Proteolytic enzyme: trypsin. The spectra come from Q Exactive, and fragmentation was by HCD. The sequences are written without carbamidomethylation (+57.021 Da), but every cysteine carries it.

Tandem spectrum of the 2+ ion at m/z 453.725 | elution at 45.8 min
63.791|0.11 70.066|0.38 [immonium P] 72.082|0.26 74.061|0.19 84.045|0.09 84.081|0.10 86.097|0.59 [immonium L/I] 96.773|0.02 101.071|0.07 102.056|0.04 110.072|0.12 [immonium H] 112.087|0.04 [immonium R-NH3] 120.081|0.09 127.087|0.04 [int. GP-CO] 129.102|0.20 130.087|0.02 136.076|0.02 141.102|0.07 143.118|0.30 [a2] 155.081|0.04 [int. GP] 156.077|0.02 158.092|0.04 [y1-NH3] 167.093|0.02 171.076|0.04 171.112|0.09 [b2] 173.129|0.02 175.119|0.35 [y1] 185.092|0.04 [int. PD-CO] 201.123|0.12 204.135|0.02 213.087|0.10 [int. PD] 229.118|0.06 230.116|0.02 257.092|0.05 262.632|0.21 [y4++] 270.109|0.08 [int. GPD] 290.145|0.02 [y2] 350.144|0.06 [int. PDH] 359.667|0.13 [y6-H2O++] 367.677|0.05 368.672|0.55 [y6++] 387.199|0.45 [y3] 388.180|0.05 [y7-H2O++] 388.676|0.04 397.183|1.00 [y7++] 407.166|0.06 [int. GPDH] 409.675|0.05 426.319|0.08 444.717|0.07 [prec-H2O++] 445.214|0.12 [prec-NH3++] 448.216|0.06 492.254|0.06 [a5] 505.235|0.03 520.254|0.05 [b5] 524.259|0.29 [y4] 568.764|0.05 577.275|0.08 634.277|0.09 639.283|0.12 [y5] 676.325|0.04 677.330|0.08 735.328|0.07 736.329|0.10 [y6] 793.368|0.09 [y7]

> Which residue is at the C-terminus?
R, that is, arginine.

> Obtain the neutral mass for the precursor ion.
Applying (m/z − 1.00728) × 2 yields 905.435 Da.

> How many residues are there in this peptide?
8 amino acid residues.

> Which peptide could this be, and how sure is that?
LGPDHPDR (99%)

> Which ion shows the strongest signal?
The peak at m/z 397.183 belongs to y7++, i.e. the last 7 residues (GPDHPDR), charge 2+.